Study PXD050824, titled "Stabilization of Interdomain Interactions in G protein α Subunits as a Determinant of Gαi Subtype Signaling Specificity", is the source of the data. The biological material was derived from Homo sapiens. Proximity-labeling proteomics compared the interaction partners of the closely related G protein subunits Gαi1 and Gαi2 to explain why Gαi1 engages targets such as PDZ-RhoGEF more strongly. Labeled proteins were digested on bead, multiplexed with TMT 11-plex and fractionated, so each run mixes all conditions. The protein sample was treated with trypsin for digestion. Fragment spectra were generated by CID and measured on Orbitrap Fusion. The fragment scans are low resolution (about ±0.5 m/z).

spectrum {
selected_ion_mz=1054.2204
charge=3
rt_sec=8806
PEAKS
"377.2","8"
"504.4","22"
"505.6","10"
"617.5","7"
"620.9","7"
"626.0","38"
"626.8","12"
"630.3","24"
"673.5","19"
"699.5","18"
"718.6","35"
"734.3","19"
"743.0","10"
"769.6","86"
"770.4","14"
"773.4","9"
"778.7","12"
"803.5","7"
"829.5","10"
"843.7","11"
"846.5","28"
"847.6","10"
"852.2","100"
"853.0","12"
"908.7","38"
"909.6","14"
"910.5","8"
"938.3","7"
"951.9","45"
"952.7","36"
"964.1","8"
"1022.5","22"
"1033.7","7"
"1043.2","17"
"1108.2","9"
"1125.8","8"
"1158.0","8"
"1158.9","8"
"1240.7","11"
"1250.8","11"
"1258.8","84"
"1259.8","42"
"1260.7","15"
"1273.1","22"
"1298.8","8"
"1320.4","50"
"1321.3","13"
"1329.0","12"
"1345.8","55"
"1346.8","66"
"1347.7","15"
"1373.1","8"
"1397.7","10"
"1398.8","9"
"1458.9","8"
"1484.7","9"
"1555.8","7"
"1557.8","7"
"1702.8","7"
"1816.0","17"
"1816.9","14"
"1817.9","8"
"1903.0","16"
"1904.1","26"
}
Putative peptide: (+229.16)-TVVDESENFFSAFLSPTDVQTIQK(+229.16)
Conf.: 99%
Modifications: a TMT 6/10/11-plex tag on the N-terminus and a TMT 6/10/11-plex tag on K24
Molecular formula: C137[13C]8H224N30[15N]2O46
Calculated mass: 3159.6382 Da
Error: +0.4 ppm
Share of listed intensity explained: 66%
From protein: TATA element modulatory factor (TMF1, P82094)
Protein positions: 88-111
Protein's organism: Homo sapiens
Residues the ladder does not order: T1-E5, S6-F9, P16-V19, Q23-K24
Explained peaks:
* 504.4 = y2
* 617.5 = y3
* 718.6 = y4
* 846.5 = y5
* 1258.8 = y9
* 1345.8 = y10
* 673.5 = y10 2+
* 1458.9 = y11
* 803.5 = y12 2+
* 773.4 = b5
* 1250.8 = b9
* 626.0 = b9 2+
* 1397.7 = b10
* 699.5 = b10 2+
* 1484.7 = b11
* 743.0 = b11 2+
* 1555.8 = b12
* 778.7 = b12 2+
* 1702.8 = b13
* 852.2 = b13 2+
* 1816.0 = b14
* 908.7 = b14 2+
* 1903.0 = b15
* 951.9 = b15 2+
* 1158.0 = b19 2+
* 1329.0 = b22 2+
* 829.5 = y5-NH3
* 1240.7 = y9-H2O
* 620.9 = y9-H2O 2+
* 769.6 = b12-H2O 2+
* 1320.4 = b22-H2O 2+
* 847.6 = y5 M+1
* 1259.8 = y9 M+1
* 1398.8 = b10 M+1
* 1816.9 = b14 M+1